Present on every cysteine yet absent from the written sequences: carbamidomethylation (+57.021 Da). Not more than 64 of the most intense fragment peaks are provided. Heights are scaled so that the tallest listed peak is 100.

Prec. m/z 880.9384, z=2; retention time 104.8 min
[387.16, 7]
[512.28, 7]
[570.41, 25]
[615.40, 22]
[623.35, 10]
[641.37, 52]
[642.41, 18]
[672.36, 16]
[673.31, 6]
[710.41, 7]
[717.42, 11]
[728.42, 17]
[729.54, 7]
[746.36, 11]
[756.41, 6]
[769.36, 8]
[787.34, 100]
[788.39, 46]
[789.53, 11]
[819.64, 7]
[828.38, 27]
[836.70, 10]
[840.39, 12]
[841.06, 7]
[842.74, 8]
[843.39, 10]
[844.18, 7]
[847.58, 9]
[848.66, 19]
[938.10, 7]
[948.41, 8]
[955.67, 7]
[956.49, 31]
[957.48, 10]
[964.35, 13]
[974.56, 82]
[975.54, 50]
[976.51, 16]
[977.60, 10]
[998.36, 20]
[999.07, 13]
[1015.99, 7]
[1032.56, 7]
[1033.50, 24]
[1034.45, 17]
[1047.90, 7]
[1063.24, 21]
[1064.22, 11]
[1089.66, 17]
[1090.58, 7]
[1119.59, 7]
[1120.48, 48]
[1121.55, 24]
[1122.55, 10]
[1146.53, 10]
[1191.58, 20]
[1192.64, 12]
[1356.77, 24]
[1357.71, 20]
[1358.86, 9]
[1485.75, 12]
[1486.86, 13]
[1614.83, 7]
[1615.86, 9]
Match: DAAKALASFVN[Deamidated]GPIEEQ (99%)
Molecular formula: C77H121N19O28 | Calculated monoisotopic mass: 1759.8628 Da | Error: -0.3 ppm | Share of listed intensity explained: 67% | Backbone bonds with an ion: 9 of 16 | Precursor neutral mass: 1759.862 Da | Order not shown by the fragments: D1-L6, F9-V10, P13-I14
Explained peaks: y7 787.34, b10 974.56, b7 641.37, b10 iso1 975.54, y10 1120.48, y7 iso1 788.39, b10-H2O 956.49, b6 570.41, y10 iso1 1121.55, y9 1033.50, b14 1356.77, y5 615.40, y11 1191.58, b7 iso1 642.41, b8 728.42, y9 iso1 1034.45, b11 1089.66, y6 672.36, y14-NH3 1486.86, y11 iso1 1192.64, b15 1485.75, b12 1146.53, b7-H2O 623.35, b16 iso1 1615.86, y7-H2O 769.36, b16 1614.83, b8 iso1 729.54, b11 iso1 1090.58, b8-H2O 710.41, y3-H2O 387.16, y6 iso1 673.31

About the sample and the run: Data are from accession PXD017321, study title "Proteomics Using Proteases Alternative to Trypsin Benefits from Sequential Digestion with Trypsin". Taxonomy: Schizosaccharomyces pombe OY26. Sample conditions: strain: oy26; material: whole cell lysate; extract: in-gel digest with AspN. The enzyme used for digestion was Asp-N. Data were collected with CID fragmentation on LTQ Orbitrap Elite. Fragments were measured at unit resolution, so match them within 0.5 m/z.